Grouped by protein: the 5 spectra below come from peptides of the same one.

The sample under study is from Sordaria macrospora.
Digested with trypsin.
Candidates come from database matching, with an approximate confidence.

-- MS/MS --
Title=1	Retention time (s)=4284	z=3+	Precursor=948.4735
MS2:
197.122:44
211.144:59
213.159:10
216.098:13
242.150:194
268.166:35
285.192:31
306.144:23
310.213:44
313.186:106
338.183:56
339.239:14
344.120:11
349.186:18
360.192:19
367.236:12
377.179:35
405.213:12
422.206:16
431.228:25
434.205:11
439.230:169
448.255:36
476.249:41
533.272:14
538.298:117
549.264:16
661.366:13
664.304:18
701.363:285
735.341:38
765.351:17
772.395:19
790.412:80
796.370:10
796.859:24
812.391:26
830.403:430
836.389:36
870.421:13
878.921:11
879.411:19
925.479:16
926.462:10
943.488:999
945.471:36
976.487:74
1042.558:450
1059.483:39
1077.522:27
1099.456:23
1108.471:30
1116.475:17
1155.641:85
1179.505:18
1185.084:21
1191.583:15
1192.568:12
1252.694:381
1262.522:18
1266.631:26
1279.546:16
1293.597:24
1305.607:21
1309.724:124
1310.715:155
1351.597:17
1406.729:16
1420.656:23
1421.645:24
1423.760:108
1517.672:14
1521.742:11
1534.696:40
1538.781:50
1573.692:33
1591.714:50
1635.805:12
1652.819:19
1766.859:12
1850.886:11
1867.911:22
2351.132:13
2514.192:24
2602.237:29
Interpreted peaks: 943.488 y7+ | 1042.558 y8+ | 830.403 y6+ | 1252.694 y10+ | 701.363 y5+ | 242.150 b3+ | 439.230 y3+ | 1309.724 y11+ | 538.298 y4+ | 1423.760 y12+ | 313.186 b4+ | 1155.641 y9+ | 790.412 b8+ | 976.487 b9+ | 211.144 PL internal | 338.183 y2+ | 1538.781 y13+ | 1591.714 b15+ | 310.213 PLV internal | 476.249 b5+ | 1534.696 b14+ | 448.255 a5+ | 268.166 GPL internal | 1573.692 b15-H2O+ | 285.192 a4+ | 2602.237 y22+ | 1077.522 b10+ | 812.391 y6-H2O+ | 2514.192 y21-NH3+ | 1420.656 b13+ | 1867.911 y16+ | 1305.607 b12+ | 1652.819 y14+ | 772.395 b8-H2O+ | 349.186 YGK internal | 1406.729 y12-NH3+ | 422.206 y3-NH3+ | 925.479 y7-H2O+ | 1191.583 b11+ | 533.272 b6+ | 1517.672 b14-NH3+ | 2351.132 y20-NH3+ | 216.098 TN internal | 661.366 b7+ | 405.213 AVAY internal | 1635.805 y14-NH3+ | 367.236 GPLV internal | 1766.859 y15+ | 1850.886 y16-NH3+ | 1521.742 y13-NH3+ | 344.120 NND internal | 926.462 y7-NH3+ | 796.370 b15++ | 213.159 LV internal
Leading candidate: AAVAYGKEWTNNDNGPLVLEYVTYR
Confidence: secure, 99%

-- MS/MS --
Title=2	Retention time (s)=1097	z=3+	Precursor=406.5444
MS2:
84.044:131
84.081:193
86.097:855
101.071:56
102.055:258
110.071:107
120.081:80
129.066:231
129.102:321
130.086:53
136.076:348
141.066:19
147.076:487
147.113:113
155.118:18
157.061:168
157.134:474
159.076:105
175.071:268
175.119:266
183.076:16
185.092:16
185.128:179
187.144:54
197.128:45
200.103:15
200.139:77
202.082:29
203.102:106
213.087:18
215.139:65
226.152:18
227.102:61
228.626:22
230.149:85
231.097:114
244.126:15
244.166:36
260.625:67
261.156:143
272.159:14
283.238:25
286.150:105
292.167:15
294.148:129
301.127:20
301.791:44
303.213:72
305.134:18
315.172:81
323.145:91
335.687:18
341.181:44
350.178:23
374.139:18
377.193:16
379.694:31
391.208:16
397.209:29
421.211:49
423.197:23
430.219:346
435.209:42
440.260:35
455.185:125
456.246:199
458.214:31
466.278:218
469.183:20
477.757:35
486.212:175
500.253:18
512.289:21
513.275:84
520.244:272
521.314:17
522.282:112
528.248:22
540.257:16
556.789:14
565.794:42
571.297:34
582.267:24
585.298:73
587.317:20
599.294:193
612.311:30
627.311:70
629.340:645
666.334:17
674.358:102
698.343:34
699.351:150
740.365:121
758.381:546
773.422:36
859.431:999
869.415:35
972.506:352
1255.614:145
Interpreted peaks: 859.431 y6+ | 86.097 immonium L/I | 629.340 y4+ | 758.381 y5+ | 147.076 a2+ | 157.134 AL-CO internal | 972.506 y7+ | 136.076 immonium Y | 430.219 y6++ | 175.071 b2+ | 175.119 y1+ | 102.055 immonium E | 466.278 y3+ | 84.081 immonium K-NH3 | 185.128 AL internal | 157.061 b2-H2O+ | 84.044 immonium E-H2O | 740.365 y5-H2O+ | 231.097 TE internal | 522.282 y8++ | 203.102 TE-CO internal | 159.076 SA internal | 513.275 y8-H2O++ | 315.172 y4++ | 303.213 y2+ | 215.139 LT internal | 187.144 LT-CO internal | 421.211 y6-H2O++ | 197.128 LT-H2O internal | 341.181 b4-H2O+ | 565.794 y9++ | 477.757 y7-H2O++ | 379.694 y5++ | 612.311 y4-NH3+ | 141.066 SA-H2O internal | 213.087 TE-H2O internal | 292.167 YK internal | 272.159 SAL internal | 556.789 y9-H2O++
Leading candidate: SSALTEYYKR
Confidence: secure, 99%

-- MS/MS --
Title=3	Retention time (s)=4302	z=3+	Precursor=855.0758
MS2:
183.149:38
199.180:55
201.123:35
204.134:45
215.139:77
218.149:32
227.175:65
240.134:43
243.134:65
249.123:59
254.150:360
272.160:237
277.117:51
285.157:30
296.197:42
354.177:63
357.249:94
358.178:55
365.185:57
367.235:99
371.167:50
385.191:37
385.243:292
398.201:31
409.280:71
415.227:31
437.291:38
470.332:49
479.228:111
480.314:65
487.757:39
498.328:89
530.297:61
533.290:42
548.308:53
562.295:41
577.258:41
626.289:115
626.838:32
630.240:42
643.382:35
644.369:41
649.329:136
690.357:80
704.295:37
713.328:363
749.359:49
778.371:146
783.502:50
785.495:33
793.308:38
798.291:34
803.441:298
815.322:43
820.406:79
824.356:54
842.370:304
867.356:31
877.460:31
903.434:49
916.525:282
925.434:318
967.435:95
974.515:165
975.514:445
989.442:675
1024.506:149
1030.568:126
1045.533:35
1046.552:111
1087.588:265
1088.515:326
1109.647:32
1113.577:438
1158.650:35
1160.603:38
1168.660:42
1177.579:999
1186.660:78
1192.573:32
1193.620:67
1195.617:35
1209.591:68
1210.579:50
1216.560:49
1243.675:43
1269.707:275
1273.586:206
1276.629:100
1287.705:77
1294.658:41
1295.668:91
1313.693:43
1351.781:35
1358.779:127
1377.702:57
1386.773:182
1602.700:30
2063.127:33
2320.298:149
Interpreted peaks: 989.442 y8+ | 713.328 y6+ | 254.150 b3-H2O+ | 1088.515 y9+ | 925.434 y8-CH4SO+ | 842.370 y7+ | 385.243 b4+ | 272.160 b3+ | 1273.586 y11+ | 1024.506 y9-CH4SO+ | 778.371 y7-CH4SO+ | 649.329 y6-CH4SO+ | 626.289 y5+ | 479.228 y4+ | 367.235 b4-H2O+ | 357.249 a4+ | 498.328 b5+ | 1209.591 y11-CH4SO+ | 480.314 b5-H2O+ | 365.185 y3+ | 824.356 y7-H2O+ | 470.332 a5+ | 1216.560 y10+ | 562.295 y5-CH4SO+ | 201.123 y2-NH3+ | 643.382 b6-H2O+ | 218.149 y2+ | 415.227 y4-CH4SO+ | 285.157 GQV internal
Leading candidate: ASIILYGDGASNQGQVFESFNM[Oxidation]AK
Confidence: secure, 99%

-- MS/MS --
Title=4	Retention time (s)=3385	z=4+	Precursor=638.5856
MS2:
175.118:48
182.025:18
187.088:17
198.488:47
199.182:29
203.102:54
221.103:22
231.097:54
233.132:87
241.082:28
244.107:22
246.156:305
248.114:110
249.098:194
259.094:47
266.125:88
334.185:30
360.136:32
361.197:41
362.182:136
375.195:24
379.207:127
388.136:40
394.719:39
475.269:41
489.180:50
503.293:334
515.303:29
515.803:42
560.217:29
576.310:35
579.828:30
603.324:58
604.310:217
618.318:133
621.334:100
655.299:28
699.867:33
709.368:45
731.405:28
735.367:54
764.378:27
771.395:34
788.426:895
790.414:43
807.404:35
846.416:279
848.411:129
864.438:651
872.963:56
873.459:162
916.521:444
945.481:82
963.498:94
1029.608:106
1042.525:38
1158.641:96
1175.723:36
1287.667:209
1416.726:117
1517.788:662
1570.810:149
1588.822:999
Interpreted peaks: 1588.822 y14+ | 788.426 y7+ | 1517.788 y13+ | 864.438 b7+ | 916.521 y8+ | 503.293 y4+ | 246.156 y2+ | 846.416 b7-H2O+ | 604.310 b5-NH3+ | 1287.667 y11+ | 249.098 b2-NH3+ | 873.459 b15-H2O++ | 1570.810 y14-H2O+ | 362.182 b3-NH3+ | 618.318 y5+ | 379.207 b3+ | 1416.726 y12+ | 248.114 b2-H2O+ | 1029.608 y9+ | 621.334 b5+ | 1158.641 y10+ | 963.498 b8+ | 266.125 b2+ | 945.481 b8-H2O+ | 603.324 b5-H2O+ | 872.963 y16++ | 231.097 TE internal | 203.102 TE-CO internal | 489.180 TEEE internal | 175.118 y1+ | 259.094 EE internal | 361.197 b3-H2O+ | 475.269 b4-NH3+ | 388.136 EEE internal | 394.719 y7++ | 807.404 b6+ | 771.395 y7-NH3+ | 699.867 y12-H2O++ | 579.828 y10++ | 515.303 y9++ | 241.082 EE-H2O internal | 731.405 y6+ | 375.195 y3+ | 244.107 WG internal
Leading candidate: QHILEWGVATEEELKGLDKEAR
Confidence: secure, 99%

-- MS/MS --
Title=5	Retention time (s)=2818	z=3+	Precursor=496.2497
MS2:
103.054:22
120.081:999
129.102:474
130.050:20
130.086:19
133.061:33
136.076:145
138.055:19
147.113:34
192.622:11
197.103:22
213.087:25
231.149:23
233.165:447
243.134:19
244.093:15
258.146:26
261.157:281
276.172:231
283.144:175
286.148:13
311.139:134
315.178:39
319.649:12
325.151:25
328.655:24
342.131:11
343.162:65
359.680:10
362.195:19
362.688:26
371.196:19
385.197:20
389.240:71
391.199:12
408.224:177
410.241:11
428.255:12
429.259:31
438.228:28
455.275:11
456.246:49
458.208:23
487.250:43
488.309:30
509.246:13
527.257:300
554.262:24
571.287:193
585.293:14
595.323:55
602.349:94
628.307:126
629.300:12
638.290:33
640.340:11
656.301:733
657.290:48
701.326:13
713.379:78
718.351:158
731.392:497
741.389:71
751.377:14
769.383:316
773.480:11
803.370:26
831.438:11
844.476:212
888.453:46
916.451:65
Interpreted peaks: 120.081 immonium F | 656.301 b6+ | 769.383 b7+ | 527.257 b5+ | 261.157 y2+ | 276.172 FK internal | 571.287 y4+ | 408.224 y3+ | 283.144 FY-CO internal | 718.351 y5+ | 136.076 immonium Y | 311.139 FY internal | 628.307 y10-H2O++ | 741.389 a7+ | 916.451 b8+ | 888.453 a8+ | 315.178 b3+ | 133.061 y1+ | 638.290 b6-H2O+ | 213.087 PD internal | 328.655 b6++ | 554.262 y4-NH3+ | 458.208 FYF internal | 197.103 b2-NH3+ | 385.197 b7++ | 243.134 EL internal | 751.377 b7-H2O+ | 701.326 y5-NH3+ | 286.148 y4++ | 509.246 b5-H2O+ | 391.199 y3-NH3+ | 319.649 b6-H2O++ | 831.438 y6+ | 342.131 PDE internal | 359.680 y5++
Leading candidate: GRTPDELFYFKN
Confidence: secure, 99%
Probable co-eluting peptide: FLENVLEK [z=2] - 147.113 y1+ | 389.240 y3+ | 488.309 y4+ | 602.349 y5+ | 731.392 y6+ | 844.476 y7+

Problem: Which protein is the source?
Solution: Pyruvate dehydrogenase E1 component subunit alpha, mitochondrial (SMACR_05316, A0A8S8ZWJ1).

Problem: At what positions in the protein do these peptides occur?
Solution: ASIILYGDGASNQGQVFESFNMAK (215-238), SSALTEYYKR (262-271), AAVAYGKEWTNNDNGPLVLEYVTYR (290-314), QHILEWGVATEEELKGLDKEAR (348-369), GRTPDELFYFKN (408-419).

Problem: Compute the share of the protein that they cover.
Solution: Covered residues: 93/419 (22%).